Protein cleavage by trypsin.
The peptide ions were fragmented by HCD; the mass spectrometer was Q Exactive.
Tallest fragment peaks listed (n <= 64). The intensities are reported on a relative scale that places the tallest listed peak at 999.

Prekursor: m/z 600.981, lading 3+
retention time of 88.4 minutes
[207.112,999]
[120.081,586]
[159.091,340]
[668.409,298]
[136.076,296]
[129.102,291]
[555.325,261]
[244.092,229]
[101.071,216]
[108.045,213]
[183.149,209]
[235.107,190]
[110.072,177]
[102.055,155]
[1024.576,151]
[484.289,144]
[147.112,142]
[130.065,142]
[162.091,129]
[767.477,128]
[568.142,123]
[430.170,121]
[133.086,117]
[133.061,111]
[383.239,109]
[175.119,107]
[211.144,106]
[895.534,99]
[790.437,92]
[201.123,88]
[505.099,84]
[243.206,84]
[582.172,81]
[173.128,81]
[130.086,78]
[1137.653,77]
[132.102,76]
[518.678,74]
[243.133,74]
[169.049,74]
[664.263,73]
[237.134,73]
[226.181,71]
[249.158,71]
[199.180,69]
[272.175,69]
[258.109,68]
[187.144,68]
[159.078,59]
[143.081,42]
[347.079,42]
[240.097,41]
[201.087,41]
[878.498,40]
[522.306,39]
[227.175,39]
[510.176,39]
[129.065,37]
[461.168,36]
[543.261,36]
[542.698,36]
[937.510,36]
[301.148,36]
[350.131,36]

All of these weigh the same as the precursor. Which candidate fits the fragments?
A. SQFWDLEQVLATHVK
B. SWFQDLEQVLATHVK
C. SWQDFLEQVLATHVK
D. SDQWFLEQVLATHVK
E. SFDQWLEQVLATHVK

It is E, SFDQWLEQVLATHVK. Match counts for b and y ions: 10 for A, 10 for B, 10 for C, 10 for D and 12 for E.

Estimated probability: 99%
Fragment matches: 101.071 [immonium Q], 102.055 [immonium E], 110.072 [immonium H], 120.081 [immonium F], 129.102 [y1-18], 130.086 [y1-17], 147.112 [y1], 159.091 [immonium W], 207.112 [a2], 235.107 [b2], 237.134 [internal HV], 240.097 [internal EQ-18], 243.133 [internal LE], 244.092 [internal DQ], 258.109 [internal EQ], 350.131 [b3], 383.239 [y3], 430.170 [internal DQW], 461.168 [b4-17], 484.289 [y4], 555.325 [y5], 664.263 [b5], 668.409 [y6], 767.477 [y7], 878.498 [y8-17], 895.534 [y8], 1024.576 [y9], 1137.653 [y10]